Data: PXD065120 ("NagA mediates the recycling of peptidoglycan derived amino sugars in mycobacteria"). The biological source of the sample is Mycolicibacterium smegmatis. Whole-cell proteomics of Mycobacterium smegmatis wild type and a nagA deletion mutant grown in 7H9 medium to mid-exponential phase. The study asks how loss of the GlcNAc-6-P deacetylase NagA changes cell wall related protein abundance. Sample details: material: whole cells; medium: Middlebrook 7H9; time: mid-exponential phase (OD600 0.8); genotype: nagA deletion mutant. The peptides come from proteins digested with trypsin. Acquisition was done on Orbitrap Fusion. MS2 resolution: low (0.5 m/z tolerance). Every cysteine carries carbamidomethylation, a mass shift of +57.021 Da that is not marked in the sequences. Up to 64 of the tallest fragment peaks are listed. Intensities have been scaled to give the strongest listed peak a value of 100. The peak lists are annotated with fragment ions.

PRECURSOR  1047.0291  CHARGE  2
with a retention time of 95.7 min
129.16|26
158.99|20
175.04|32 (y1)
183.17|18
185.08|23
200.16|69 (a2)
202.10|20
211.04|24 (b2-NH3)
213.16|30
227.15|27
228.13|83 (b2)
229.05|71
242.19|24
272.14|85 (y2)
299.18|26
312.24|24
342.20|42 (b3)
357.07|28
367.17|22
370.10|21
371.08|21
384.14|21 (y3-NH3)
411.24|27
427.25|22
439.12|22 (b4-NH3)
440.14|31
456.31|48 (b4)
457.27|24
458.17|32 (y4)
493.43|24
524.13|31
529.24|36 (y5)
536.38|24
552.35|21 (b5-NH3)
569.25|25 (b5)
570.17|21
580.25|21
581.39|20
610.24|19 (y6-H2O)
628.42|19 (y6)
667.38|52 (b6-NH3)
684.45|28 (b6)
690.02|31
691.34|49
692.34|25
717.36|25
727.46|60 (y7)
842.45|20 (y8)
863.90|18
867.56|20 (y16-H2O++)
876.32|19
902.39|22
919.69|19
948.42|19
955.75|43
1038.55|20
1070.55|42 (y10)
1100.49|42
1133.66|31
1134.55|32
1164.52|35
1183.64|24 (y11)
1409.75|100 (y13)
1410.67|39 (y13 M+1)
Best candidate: NLNNLDPEIDLDVVAGEPR
Est. probability: 99%
Modified residues: none | Molecular formula: C89H145N25O33 | Calculated monoisotopic mass: 2092.0437 Da | Intensity explained: 47% | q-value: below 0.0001 | Protein: 3-oxoacyl-[acyl-carrier-protein] synthase 2 (MSMEG_4328, A0R0B5) | Protein positions: 373-391 | Taxon: Mycolicibacterium smegmatis | Stretches of unproven order: N1-L2, P7-E8, D10-L11, G16-E17